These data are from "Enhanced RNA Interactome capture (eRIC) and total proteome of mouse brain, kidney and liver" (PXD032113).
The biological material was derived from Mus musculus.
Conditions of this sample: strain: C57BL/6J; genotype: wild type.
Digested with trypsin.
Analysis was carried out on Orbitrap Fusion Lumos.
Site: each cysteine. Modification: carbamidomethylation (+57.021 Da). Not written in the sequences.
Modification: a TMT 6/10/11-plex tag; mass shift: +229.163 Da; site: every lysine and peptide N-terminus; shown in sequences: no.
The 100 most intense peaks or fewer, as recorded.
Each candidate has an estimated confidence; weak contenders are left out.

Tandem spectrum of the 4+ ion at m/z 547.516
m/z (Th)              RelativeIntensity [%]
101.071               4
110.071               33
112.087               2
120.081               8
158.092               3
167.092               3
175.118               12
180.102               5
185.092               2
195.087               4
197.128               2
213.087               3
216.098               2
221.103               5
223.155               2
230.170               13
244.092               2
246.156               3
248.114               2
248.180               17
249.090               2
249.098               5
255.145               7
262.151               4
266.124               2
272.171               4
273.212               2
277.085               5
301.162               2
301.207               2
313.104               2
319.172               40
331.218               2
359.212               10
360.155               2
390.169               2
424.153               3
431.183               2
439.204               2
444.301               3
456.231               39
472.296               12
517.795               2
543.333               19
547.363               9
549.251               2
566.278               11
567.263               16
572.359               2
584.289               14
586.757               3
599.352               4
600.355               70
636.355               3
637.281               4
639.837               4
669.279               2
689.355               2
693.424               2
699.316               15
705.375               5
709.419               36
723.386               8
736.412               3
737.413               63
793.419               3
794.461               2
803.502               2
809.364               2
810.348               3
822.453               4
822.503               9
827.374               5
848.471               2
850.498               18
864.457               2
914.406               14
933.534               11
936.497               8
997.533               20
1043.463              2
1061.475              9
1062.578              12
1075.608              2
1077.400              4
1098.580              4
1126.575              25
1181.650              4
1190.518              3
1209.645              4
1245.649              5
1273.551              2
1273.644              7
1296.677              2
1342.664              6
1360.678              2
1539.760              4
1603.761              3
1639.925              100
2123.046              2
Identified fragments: y1 (175.118), y2 (262.151), y3 (319.172), y4 (456.231), y5 (584.289), y6 (699.316), y7 (827.374), y8 (914.406), y9 (1061.475), y10 (1190.518), y11^2 (669.279), b1 (359.212), b2 (472.296), b3 (543.333), b4 (600.355), b5 (737.413), b6 (850.498), b7 (997.533), b8 (1126.575), b9 (1273.644), b10 (1360.678), b12 (1603.761), y1-NH3 (158.092), y3-H2O (301.162), y4-NH3 (439.204), y5-H2O (566.278), y5-NH3 (567.263), y7-H2O (809.364), y7-NH3 (810.348), y9-H2O (1043.463), y10-H2O^2 (586.757), y11-CH4SO (1273.551), y11-CH4SO^2 (637.281), b7-CH4SO (933.534), b8-CH4SO (1062.578), b9-CH4SO (1209.645), b10-CH4SO (1296.677), b10-H2O (1342.664), b12-CH4SO (1539.760), a1 (331.218), a2 (444.301), a4 (572.359), a5 (709.419), a6 (822.503), a8 (1098.580), a9 (1245.649), internal-GH-CO (167.092), internal-GH (195.087), internal-SQ (216.098), internal-QD (244.092), internal-M(ox)E-CO (249.090), internal-QH (266.124), internal-M(ox)E (277.085), internal-IM(ox)E (390.169), internal-M(ox)EF (424.153), Q immonium (101.071), H immonium (110.071), R-NH3 immonium (112.087), F immonium (120.081), tag ion (230.170)
Candidates:
#1 EIAGHIM(ox)EFSQDQHGSR, confident, 99%
Modified residues: oxidation on M7
Share of listed intensity explained: 72%
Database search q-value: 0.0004
Source protein: Pumilio homolog 1 (Pum1, Q80U78)
Protein's organism: Mus musculus
Neutral mass: 2186.035 Da
Order taken from the database: none